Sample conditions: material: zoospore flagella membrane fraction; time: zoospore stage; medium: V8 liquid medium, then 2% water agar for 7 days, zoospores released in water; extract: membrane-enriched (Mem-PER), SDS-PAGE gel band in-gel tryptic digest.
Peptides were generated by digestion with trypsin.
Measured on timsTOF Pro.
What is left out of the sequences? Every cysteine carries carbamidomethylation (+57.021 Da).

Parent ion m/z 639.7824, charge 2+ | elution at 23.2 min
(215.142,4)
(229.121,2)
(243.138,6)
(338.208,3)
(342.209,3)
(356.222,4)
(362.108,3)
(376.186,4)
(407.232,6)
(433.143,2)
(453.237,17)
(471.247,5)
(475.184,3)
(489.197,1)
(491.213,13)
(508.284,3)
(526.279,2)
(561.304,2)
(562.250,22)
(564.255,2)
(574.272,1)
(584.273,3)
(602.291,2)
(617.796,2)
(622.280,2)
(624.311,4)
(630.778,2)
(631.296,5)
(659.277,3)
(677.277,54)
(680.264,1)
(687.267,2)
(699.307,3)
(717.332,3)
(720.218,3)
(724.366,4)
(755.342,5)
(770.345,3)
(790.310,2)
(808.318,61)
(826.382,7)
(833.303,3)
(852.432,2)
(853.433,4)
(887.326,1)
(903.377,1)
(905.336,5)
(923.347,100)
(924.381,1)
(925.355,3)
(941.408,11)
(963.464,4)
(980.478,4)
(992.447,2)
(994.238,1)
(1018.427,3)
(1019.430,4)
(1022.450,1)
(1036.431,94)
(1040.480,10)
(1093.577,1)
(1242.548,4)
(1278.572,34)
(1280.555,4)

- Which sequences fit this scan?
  {"ELLDMDADGDGK": 0.99}

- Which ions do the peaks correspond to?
  376.19 y4
491.21 y5
562.25 y6
677.28 y7
808.32 y8
923.35 y9
1036.43 y10
243.14 b2
356.22 b3
471.25 b4
602.29 b5
903.38 b8
790.31 y8-18
905.34 y9-18
1018.43 y10-18
338.21 b3-18
453.24 b4-18
584.27 b5-18
699.31 b6-18
770.35 b7-18
215.14 a2
630.78 parent-18^2+
229.12 internal LD
433.14 internal DMDA
1019.43 y10-18 13C
Further peaks fit a co-eluting peptide: IALQQYGTDIR, 2+, precursor 639.35. Ions: y5 561.30, y6 724.37, y7 852.43, y9 1093.58